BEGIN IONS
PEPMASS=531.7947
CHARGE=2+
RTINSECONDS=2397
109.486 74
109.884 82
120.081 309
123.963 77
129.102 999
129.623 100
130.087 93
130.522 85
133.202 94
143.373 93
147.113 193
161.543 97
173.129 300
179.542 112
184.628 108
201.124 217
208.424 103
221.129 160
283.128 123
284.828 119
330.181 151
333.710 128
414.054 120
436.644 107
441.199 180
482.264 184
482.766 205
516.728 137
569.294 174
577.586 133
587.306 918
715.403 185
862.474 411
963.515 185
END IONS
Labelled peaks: y1 at 147.113, y5 at 587.306, y6 at 715.403, y7 at 862.474, y8 at 963.515, y8++ at 482.264, b2 at 201.124, y1-H2O at 129.102, y1-NH3 at 130.087, y5-H2O at 569.294, b3-H2O at 330.181, a2 at 173.129, PDLD internal at 441.199, F immonium at 120.081, y8++ 13C at 482.766
Sequence: VTFKPDLDK
Est. probability: 99%
Modifications: none
Elemental formula: C49H79N11O15
Explained intensity: 70%
Backbone bonds with an ion: 5 of 8
Source protein: DNA topoisomerase 2 (PBANKA_1011400, A0A509AJ99)
Species: Plasmodium berghei
Measured neutral mass: 1061.575 Da

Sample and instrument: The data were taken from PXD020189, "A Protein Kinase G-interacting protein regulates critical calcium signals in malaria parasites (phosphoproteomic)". Source species: Plasmodium berghei ANKA. Recorded for this sample: strain: ANKA. Peptides were generated by digestion with trypsin. Instrument | Orbitrap Fusion Lumos.